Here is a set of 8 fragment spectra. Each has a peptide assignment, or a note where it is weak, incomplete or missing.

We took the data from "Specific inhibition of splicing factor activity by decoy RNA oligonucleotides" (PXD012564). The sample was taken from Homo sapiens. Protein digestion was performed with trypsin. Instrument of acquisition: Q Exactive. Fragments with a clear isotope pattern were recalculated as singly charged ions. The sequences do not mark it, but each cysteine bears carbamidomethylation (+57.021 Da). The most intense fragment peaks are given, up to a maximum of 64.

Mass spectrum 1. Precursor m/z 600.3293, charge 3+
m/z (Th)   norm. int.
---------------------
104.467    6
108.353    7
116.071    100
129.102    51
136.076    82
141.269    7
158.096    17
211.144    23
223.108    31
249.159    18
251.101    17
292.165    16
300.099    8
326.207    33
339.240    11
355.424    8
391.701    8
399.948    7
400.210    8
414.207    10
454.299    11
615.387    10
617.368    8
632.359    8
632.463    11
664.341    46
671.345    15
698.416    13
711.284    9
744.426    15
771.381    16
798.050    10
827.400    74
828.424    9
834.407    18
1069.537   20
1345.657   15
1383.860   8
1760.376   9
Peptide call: VLHGEQYLELYKPLP - 0.99
Elemental formula: C86H131N19O23; Calculated monoisotopic mass: 1797.9665 Da; Specificity: one end was not made by the enzyme
Peak assignments: 116.071 y1 | 136.076 imm(Y) | 211.144 y2-H2O | 292.165 internal YK | 326.207 y3 | 339.240 internal KPL | 414.207 b7^2 | 454.299 y4 | 617.368 y5 | 632.359 y10^2 | 664.341 b6 | 827.400 b7 | 1069.537 b9 | 1345.657 b11

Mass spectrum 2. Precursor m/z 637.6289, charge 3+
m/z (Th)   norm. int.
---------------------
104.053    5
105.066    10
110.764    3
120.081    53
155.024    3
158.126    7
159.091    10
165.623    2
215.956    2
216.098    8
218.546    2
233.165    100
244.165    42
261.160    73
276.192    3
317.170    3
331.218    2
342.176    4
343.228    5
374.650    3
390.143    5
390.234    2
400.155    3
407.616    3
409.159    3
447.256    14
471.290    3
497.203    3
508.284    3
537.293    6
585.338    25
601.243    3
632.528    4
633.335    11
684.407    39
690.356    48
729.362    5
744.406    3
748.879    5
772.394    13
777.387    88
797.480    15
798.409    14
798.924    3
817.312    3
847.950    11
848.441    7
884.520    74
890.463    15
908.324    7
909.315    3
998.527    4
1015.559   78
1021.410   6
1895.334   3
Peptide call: ETEEM(+15.99)CVMLVSNLPNK picked at isotope +1 - 0.35 / other - 0.65
Peak assignments: 104.053 imm(M) | 261.160 y2 | 471.290 y4 | 508.284 y9^2 | 585.338 y5 | 884.520 y8 | 998.527 y9-NH3 | 1015.559 y9

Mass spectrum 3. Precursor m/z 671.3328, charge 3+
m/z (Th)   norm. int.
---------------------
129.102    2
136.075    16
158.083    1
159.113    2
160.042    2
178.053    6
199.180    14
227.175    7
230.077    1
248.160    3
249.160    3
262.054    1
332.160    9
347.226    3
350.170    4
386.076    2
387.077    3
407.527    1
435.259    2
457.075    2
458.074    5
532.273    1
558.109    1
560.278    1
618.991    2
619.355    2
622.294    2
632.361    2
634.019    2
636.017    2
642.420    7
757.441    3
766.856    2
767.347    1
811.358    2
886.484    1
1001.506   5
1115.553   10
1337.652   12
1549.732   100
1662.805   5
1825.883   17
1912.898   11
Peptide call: VSYIPDEQIAQGPEN(-17.03)GRR - 0.15 / VSYIPDEQ(-17.03)IAQGPENGRR - 0.10 / VSYIPDEQIAQ(-17.03)GPENGRR - 0.10 / other - 0.65
Peak assignments (best match): 136.075 imm(Y) | 159.113 a2 | 332.160 b3-H2O | 350.170 b3 | 766.856 y14-NH3^2 | 1337.652 y12 | 1549.732 y14 | 1662.805 y15 | 1825.883 y16 | 1912.898 y17

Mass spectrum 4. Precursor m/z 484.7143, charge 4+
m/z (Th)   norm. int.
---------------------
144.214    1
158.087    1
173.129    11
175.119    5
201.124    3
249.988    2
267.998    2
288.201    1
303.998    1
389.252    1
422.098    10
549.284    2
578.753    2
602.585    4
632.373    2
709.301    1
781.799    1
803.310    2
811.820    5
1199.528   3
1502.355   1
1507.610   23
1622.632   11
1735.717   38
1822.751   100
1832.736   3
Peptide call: LSLDGQNIYNACCTLR + a calcium ion in place of two protons (+37.947 Da) (site open) - 0.90
Peak assignments: 173.129 a2 | 175.119 y1 | 201.124 b2 | 288.201 y2 | 389.252 y3 | 549.284 y4 | 709.301 y5 | 803.310 y13-NH3^2 | 811.820 y13^2 | 1622.632 y13 | 1735.717 y14 | 1822.751 y15

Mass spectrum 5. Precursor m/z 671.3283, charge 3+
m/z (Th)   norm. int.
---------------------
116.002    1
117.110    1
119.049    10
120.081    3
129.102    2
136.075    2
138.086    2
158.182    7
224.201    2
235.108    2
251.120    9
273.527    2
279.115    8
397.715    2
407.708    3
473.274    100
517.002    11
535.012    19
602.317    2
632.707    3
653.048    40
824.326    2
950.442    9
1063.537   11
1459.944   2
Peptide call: no peptide assigned

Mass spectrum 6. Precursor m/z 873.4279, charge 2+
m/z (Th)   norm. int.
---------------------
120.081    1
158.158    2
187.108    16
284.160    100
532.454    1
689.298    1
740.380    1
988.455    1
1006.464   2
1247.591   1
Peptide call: FGQAATMEGIGAIGGTPPA - 0.60 / other - 0.40
Peak assignments: 120.081 imm(F) | 187.108 y2 | 284.160 y3 | 689.298 b7-H2O | 988.455 b10-H2O | 1006.464 b10 | 1247.591 b13

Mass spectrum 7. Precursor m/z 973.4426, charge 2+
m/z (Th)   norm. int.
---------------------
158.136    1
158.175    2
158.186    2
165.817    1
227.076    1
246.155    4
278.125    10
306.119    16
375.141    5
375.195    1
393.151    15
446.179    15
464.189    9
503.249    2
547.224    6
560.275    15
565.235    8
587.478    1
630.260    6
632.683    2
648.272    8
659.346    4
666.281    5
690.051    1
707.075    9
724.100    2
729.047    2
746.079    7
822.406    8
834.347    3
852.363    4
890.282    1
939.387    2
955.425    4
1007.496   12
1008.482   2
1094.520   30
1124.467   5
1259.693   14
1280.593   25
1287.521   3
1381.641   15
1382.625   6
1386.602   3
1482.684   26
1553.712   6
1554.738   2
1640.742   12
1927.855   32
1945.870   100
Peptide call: N(-17.03)AHSATTWSGQYVGGAEAR - 0.70 / other - 0.30
Peak assignments: 246.155 y2 | 278.125 a3 | 306.119 b3 | 375.141 b4-H2O | 375.195 y3 | 393.151 b4 | 446.179 b5-H2O | 464.189 b5 | 503.249 y5 | 547.224 b6-H2O | 560.275 y6 | 565.235 b6 | 648.272 b7-H2O | 659.346 y7 | 666.281 b7 | 822.406 y8 | 834.347 b8-H2O | 852.363 b8 | 939.387 b9 | 1007.496 y10 | 1094.520 y11 | 1124.467 b11 | 1280.593 y12 | 1287.521 b12 | 1381.641 y13 | 1386.602 b13 | 1482.684 y14 | 1553.712 y15 | 1640.742 y16 | 1945.870 prec

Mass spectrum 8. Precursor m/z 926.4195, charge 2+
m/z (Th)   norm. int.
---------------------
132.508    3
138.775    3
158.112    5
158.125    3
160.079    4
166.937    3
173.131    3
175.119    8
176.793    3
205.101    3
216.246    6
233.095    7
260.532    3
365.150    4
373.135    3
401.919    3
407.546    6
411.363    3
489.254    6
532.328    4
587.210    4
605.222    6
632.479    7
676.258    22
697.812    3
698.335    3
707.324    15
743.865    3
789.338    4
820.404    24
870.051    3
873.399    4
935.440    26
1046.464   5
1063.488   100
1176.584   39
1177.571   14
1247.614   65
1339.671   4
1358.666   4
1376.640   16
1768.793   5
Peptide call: MTDQEAIQDLW(+31.99)QWR - 0.85 / other - 0.15
Elemental formula: C80H118N22O27S; Calculated monoisotopic mass: 1850.8257 Da
Peak assignments: 175.119 y1 | 205.101 a2 | 233.095 b2 | 373.135 internal DQE | 489.254 y3 | 587.210 b5-H2O | 605.222 b5 | 676.258 b6 | 707.324 y4 | 743.865 y11-H2O^2 | 789.338 b7 | 820.404 y5 | 935.440 y6 | 1046.464 y7-NH3 | 1063.488 y7 | 1176.584 y8 | 1247.614 y9 | 1358.666 y10-H2O | 1376.640 y10